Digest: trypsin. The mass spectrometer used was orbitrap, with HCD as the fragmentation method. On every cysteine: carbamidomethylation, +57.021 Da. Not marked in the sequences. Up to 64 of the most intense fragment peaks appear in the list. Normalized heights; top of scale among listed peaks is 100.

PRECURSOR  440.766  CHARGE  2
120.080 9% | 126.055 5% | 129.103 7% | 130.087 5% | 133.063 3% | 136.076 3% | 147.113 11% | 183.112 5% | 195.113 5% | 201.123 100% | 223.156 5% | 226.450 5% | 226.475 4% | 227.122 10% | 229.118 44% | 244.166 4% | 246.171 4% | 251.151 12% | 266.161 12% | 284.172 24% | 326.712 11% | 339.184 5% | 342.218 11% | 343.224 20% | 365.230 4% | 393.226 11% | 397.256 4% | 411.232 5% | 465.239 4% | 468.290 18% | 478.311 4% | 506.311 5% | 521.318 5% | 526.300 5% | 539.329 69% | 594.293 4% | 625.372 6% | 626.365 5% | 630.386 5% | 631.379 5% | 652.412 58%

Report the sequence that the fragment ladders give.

For precursor m/z 440.766 and charge 2+: neutral mass 879.517 Da.

For the y series, read from the C-terminus and start from water plus a proton (19.018):
y1 147.113: +128.095 = K
y2 284.172: +137.059 = H
y3 397.256: +113.084 = L/I
y4 468.290: +71.034 = A
y5 539.329: +71.039 = A
y6 652.412: +113.083 = L/I
Remaining mass between the last y ion and MH+: 228.11 = possibly D + L/I, or E + V, or M + P

Sequence with mass gaps: <gap 228.11>LAALHK. L is written for L/I.

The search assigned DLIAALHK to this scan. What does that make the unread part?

Gap 228.11 -> DL (228.111)
Calculated mass 879.518 Da; observed 879.517 Da.

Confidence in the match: 0.99
Ion assignments: y1-H2O at 129.103, y1-NH3 at 130.087, y1 at 147.113, a2 at 201.123, internal LH-CO at 223.156, b2 at 229.118, internal LH at 251.151, y2-H2O at 266.161, y2 at 284.172, y6++ at 326.712, internal AALH at 393.226, y3 at 397.256, y4 at 468.290, y5 at 539.329, y6 at 652.412